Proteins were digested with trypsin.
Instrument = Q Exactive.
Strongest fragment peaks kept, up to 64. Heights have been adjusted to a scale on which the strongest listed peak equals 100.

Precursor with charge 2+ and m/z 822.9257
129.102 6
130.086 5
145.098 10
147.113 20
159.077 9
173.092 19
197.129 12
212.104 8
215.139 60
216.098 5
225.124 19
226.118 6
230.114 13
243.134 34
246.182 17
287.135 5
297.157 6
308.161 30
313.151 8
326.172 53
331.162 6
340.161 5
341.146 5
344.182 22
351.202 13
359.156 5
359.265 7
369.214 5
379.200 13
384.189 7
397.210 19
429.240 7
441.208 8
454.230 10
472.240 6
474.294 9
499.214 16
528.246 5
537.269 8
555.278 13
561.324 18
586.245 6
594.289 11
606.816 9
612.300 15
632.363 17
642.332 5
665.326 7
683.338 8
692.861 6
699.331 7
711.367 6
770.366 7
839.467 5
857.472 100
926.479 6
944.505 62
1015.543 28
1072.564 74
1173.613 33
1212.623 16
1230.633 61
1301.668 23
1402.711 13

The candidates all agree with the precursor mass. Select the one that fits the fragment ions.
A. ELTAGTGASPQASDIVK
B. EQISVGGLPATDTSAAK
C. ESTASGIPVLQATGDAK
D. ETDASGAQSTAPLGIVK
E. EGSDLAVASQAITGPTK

Answer: A
Matched b and y ions: 18 for A, 1 for B, 1 for C, 3 for D and 1 for E.

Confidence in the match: secure, 99%
Fragment annotation: y1 = 147.113 | y2 = 246.182 | y3 = 359.265 | y4 = 474.294 | y5 = 561.324 | y6 = 632.363 | y8 = 857.472 | y8++ = 429.240 | y9 = 944.505 | y10 = 1015.543 | y11 = 1072.564 | y12 = 1173.613 | y13 = 1230.633 | y14 = 1301.668 | y15 = 1402.711 | b2 = 243.134 | b3 = 344.182 | b5 = 472.240 | y1-H2O = 129.102 | y1-NH3 = 130.086 | y8-H2O = 839.467 | y13-H2O = 1212.623 | y13-H2O++ = 606.816 | y14-H2O++ = 642.332 | y15-H2O++ = 692.861 | b2-H2O = 225.124 | b3-H2O = 326.172 | b4-H2O = 397.210 | b5-H2O = 454.230 | b6-H2O = 555.278 | b7-H2O = 612.300 | b8-H2O = 683.338 | b9-H2O = 770.366 | a2 = 215.139 | TA-CO internal = 145.098 | GT internal = 159.077 | TA internal = 173.092 | TAG-H2O internal = 212.104 | GTG internal = 216.098 | PQ internal = 226.118 | TAG internal = 230.114 | QAS internal = 287.135 | PQA internal = 297.157 | SPQ internal = 313.151 | TAGT internal = 331.162 | ASPQ internal = 384.189 | PQASD internal = 499.214